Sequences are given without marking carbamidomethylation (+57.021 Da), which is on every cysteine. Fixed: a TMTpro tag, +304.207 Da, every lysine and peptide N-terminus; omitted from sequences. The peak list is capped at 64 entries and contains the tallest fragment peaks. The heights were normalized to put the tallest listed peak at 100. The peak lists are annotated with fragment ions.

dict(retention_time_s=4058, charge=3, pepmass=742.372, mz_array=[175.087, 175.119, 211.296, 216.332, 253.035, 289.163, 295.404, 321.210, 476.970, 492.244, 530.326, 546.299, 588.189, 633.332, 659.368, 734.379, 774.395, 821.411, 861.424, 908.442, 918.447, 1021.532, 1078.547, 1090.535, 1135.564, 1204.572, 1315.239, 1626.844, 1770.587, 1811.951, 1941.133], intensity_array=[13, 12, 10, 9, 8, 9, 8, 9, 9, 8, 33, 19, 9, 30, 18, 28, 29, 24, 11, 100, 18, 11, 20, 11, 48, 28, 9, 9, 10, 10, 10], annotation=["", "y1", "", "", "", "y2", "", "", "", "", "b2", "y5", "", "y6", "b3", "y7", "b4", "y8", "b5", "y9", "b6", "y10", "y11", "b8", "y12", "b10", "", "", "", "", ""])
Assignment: PQEDSGTAGGISSTSASVNR 0.99
Formula: C83[13C]7H150N26[15N]2O37
Calculated monoisotopic mass: 2224.0892 Da
Intensity explained: 77%
Backbone bonds with an ion: 15 of 19
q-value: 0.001
Source protein: E3 ubiquitin-protein ligase UBR4 (Ubr4, A2AN08)
Protein positions: 3772-3791
Residues the ladder does not order: P1-Q2, T7-A8, A16-V18

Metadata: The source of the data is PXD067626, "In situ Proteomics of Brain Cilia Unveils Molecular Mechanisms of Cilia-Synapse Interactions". The sample comes from Mus musculus. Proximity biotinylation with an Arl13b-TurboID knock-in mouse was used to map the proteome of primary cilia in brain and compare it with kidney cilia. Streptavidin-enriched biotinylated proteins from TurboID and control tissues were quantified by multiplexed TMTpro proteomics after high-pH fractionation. Recorded for this sample: extract: streptavidin-enriched biotinylated proteins; fraction: fraction 12. Cleavage enzyme: trypsin. Ions fragmented via HCD.